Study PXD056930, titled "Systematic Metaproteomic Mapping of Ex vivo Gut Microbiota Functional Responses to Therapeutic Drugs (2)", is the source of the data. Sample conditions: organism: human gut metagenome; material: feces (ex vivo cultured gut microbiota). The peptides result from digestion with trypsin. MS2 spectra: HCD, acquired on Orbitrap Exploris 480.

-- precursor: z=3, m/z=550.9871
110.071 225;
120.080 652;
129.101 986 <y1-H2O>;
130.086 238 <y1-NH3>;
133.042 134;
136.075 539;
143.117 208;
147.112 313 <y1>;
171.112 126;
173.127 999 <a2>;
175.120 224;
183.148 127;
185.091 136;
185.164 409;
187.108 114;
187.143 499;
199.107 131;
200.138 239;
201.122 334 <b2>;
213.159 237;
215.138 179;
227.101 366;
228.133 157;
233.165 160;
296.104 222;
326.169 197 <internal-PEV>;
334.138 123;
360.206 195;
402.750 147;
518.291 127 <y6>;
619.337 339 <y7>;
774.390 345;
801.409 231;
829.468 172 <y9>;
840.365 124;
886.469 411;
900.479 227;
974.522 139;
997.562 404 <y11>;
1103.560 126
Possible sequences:
* SLPEVKPAPITAAAGTK 0.90
Mods: none; Chemical formula: C74H127N19O23; Monoisotopic mass: 1649.9352 Da; Matched intensity: 36%; Bond coverage: 6 of 16; Order not shown by the fragments: S1-L2, P3-K6, P7-A8, P9-I10, A12-T16